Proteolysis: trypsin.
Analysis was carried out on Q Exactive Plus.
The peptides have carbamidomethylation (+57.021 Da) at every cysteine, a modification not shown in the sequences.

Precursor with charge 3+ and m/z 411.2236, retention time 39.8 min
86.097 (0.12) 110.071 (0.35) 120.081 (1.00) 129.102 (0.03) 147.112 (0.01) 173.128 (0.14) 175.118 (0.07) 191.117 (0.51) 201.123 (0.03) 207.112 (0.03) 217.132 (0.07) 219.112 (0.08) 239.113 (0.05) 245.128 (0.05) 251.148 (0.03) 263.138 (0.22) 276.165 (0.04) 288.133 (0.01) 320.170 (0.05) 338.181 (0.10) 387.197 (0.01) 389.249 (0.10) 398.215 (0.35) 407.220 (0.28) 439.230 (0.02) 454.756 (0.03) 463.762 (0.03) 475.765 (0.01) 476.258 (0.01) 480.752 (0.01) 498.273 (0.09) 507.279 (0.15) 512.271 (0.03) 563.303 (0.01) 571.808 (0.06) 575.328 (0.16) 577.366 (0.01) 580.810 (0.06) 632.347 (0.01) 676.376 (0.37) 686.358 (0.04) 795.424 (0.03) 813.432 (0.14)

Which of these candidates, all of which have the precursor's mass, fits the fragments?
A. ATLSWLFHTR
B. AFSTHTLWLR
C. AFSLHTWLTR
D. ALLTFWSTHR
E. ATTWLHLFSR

The answer is C, AFSLHTWLTR. The number of matched b and y ions is 3 for A, 5 for B, 11 for C, 2 for D and 2 for E.

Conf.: almost certain
Peak assignments: imm L/I (86.097), imm H (110.071), imm F (120.081), internal SL-CO (173.128), y1 (175.118), a2 (191.117), internal SL (201.123), b2 (219.112), internal HT (239.113), internal LH (251.148), y2 (276.165), b3-H2O (288.133), internal SLH-H2O (320.170), internal SLH (338.181), y3 (389.249), y6-H2O^2 (398.215), y6^2 (407.220), internal SLHT (439.230), y7-H2O^2 (454.756), y7^2 (463.762), y8-H2O^2 (498.273), y8^2 (507.279), y9-H2O^2 (571.808), y4 (575.328), y9^2 (580.810), y5 (676.376), y6-H2O (795.424), y6 (813.432)